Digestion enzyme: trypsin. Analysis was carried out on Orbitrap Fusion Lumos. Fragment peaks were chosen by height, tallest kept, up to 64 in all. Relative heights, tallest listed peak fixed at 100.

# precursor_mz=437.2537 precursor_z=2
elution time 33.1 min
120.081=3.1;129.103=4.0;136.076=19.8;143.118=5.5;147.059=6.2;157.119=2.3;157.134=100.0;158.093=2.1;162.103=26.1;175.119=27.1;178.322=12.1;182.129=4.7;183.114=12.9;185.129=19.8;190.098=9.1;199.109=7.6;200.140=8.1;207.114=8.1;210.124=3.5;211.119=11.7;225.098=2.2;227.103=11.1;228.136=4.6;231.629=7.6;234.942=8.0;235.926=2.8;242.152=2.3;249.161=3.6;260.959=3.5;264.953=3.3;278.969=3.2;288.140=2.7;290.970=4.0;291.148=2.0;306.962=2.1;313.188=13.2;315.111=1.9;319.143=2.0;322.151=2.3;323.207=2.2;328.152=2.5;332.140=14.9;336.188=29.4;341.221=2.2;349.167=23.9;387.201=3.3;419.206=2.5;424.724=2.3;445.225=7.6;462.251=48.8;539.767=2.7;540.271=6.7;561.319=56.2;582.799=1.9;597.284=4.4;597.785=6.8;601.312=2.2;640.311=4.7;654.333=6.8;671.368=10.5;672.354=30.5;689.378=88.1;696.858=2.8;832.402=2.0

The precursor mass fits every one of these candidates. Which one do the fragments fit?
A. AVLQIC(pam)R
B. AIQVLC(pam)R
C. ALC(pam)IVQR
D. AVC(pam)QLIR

AIQVLC(pam)R, candidate B. Match counts for b and y ions: 3 for A, 7 for B, 3 for C and 1 for D.

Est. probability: 98%
Annotated peaks:
157.134: a2
158.093: y1-NH3
175.119: y1
185.129: b2
200.140: internal-QV-CO
228.136: internal-QV
242.152: internal-IQ
288.140: internal-LC(pam)
313.188: b3
332.140: y2-NH3
341.221: internal-IQV
349.167: y2
445.225: y3-NH3
462.251: y3
561.319: y4
672.354: y5-NH3
689.378: y5